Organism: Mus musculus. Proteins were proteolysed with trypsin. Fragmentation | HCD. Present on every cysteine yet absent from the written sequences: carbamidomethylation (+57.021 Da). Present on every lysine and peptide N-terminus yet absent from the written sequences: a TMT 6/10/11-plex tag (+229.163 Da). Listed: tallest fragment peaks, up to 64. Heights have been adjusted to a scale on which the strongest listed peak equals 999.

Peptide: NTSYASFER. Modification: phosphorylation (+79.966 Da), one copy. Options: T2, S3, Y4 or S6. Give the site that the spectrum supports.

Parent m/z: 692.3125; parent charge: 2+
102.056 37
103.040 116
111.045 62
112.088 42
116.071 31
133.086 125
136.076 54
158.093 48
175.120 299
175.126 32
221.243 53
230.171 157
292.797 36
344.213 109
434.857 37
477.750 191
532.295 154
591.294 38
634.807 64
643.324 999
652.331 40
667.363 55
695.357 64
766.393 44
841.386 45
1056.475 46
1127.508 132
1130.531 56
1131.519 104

The modified residue is S6: NTSYAS[Phospho]FER. b4 at 695.357 and b5 at 766.393 will fit S6 but will not fit Y4. Supporting ion data: b3 at 532.295, b4 at 695.357 and b5 at 766.393. Fit: S6, not S3. Looking at b3 at 532.295, b4 at 695.357 and b5 at 766.393, the match is with S6, not with T2.

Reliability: 99%
Peak annotations: 643.324 precursor-H3PO4 2+ | 175.120 y1 | 230.171 cleaved tag | 532.295 b3 | 344.213 b1 | 695.357 b4 | 667.363 a4 | 136.076 immonium Y | 158.093 y1-NH3 | 841.386 y7-H3PO4 | 766.393 b5 | 112.088 immonium R-NH3 | 591.294 y5-H3PO4 | 102.056 immonium E